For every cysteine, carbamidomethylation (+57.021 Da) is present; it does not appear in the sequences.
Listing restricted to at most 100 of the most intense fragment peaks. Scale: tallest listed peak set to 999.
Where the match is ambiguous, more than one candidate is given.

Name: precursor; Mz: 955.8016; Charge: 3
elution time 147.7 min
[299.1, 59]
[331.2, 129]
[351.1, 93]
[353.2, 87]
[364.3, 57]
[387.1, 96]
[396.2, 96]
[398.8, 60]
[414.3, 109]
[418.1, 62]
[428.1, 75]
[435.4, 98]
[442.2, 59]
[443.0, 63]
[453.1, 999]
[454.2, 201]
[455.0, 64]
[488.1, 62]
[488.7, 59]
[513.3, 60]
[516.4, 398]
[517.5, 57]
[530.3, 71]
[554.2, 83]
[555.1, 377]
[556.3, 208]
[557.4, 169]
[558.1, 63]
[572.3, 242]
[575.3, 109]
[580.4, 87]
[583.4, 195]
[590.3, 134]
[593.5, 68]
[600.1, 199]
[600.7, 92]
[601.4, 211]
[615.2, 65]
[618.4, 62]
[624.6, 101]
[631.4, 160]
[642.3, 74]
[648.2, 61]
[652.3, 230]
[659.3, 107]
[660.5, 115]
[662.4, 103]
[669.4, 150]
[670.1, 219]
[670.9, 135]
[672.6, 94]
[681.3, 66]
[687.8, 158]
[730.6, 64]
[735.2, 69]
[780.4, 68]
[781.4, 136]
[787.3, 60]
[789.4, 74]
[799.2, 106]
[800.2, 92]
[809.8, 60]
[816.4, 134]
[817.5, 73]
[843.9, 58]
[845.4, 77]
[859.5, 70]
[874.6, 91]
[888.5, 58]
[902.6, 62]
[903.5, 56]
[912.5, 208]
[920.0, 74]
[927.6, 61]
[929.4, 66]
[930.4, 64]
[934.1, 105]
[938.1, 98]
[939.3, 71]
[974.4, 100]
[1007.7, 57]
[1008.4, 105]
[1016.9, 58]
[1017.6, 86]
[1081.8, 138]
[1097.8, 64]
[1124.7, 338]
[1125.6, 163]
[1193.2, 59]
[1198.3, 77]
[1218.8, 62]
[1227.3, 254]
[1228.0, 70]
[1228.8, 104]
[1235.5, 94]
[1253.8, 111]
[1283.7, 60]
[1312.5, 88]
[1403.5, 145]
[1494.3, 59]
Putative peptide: EIGNGFSELNDAEDQAQRFLDQVAAK
How sure: 0.90
Could also be: none
PTMs: none
Molecular formula: C122H189N35O45
Calculated mass: 2864.3577 Da
Bond coverage: 8 of 25
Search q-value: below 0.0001
From protein: Lysine--tRNA ligase (lysS, Q8XD57)
Position in protein: 422-447
Taxon: Escherichia coli
Fragment ions: 396.2: b4-H2O; 414.3: b4; 453.1: b5-H2O; 454.2: b5-H2O isotope; 516.4: y5; 517.5: y5 isotope; 590.3: a6; 618.4: b6; 631.4: y6; 799.2: y21+++; 816.4: b8-H2O; 817.5: b8-H2O isotope; 845.4: y15++; 929.4: b9-H2O; 1124.7: y20++; 1198.3: y21++; 1283.7: y23++; 1312.5: y24++

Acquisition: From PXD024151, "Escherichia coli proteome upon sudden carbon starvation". This one is from Escherichia coli. The sample: material: cells. Protein digestion was performed with trypsin. The mass spectrometer used was LTQ Orbitrap Elite, with CID as the fragmentation method. Fragment m/z values are accurate only to about 0.5.